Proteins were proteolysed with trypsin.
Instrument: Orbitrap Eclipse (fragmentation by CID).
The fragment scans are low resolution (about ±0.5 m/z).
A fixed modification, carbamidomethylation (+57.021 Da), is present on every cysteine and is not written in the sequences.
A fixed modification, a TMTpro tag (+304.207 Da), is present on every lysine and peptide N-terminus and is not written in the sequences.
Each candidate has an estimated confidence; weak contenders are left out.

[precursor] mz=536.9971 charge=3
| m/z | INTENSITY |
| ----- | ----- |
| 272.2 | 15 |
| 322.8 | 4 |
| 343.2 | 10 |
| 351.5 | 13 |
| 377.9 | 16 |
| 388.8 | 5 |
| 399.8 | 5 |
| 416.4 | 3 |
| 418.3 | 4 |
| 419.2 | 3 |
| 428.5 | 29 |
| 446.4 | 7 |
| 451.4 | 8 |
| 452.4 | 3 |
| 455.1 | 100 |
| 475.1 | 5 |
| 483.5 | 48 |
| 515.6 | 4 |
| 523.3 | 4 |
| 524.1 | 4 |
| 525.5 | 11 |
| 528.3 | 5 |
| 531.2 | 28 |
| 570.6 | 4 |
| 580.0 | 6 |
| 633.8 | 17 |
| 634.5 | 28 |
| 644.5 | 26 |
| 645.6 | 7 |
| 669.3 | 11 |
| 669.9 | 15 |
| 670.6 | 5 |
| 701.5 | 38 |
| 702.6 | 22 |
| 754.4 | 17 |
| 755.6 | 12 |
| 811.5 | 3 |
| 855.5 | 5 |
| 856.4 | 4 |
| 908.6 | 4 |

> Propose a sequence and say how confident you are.
LLLGPGPSNLAPR, probability 0.99

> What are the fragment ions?
272.2 (y2), 343.2 (y3), 377.9 (y7++), 418.3 (b1), 428.5 (b6++), 455.1 (y9++), 483.5 (y10++), 633.8 (b10++), 644.5 (b3), 645.6 (b3 M+1), 669.9 (b11++), 701.5 (b4), 702.6 (b4 M+1), 754.4 (y7), 811.5 (y8), 855.5 (b6), 908.6 (y9)

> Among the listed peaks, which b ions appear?
b1, b3, b4, b6, b10 and b11.

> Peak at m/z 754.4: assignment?
You are looking at y7 at m/z 754.4, which corresponds to the last 7 residues (PSNLAPR), charge 1+.

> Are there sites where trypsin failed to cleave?
No, none.